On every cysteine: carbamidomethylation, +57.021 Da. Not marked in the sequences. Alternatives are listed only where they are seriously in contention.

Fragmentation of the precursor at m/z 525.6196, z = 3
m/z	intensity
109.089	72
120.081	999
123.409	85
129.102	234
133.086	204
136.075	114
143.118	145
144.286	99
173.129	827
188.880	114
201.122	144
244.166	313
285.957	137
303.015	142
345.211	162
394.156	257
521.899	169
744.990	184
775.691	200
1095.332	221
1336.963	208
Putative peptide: LSVNDLNIFVDTPK
P(correct): 60%
Ions assigned:
120.081 → imm. F
129.102 → y1-H2O
173.129 → a2
201.122 → b2
244.166 → y2
345.211 → y3

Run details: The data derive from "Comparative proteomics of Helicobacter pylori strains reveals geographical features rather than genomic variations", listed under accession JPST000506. Conditions of this sample: organism: Helicobacter pylori. Protein cleavage by trypsin.